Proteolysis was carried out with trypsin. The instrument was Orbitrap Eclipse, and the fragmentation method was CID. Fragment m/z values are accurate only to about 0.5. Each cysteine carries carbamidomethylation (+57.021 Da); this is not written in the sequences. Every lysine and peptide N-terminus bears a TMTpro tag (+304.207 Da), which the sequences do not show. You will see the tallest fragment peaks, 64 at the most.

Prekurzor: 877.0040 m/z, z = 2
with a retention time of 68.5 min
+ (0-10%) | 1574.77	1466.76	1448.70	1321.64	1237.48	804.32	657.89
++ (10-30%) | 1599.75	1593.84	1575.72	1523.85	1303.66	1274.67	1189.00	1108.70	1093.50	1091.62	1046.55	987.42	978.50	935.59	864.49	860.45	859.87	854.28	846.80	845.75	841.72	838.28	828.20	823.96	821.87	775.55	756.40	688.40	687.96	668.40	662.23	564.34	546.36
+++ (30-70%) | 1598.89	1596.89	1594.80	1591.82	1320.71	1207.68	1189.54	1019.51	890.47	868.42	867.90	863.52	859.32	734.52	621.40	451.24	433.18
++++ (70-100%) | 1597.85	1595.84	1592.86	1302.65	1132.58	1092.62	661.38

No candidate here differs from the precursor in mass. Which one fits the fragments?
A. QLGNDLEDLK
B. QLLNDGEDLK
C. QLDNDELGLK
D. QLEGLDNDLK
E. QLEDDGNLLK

Result: C, QLDNDELGLK.

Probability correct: 99%
Annotation: 451.24 [y(1) +K], 564.34 [y(2) +L], 621.40 [y(3) +G], 734.52 [y(4) +L], 863.52 [y(5) +E], 978.50 [y(6) +D], 1092.62 [y(7) +N], 1207.68 [y(8) +D], 1320.71 [y(9) +L], 433.18 [b(1) +Q], 546.36 [b(2) +L], 661.38 [b(3) +D], 775.55 [b(4) +N], 890.47 [b(5) +D], 1019.51 [b(6) +E], 1132.58 [b(7) +L], 1189.54 [b(8) +G], 1302.65 [b(9) +L], 1274.67 [a(9)], 867.90 [precursor-H2O++], 662.23 [b(3) isotope], 864.49 [y(5) isotope], 1093.50 [y(7) isotope], 1321.64 [y(9) isotope]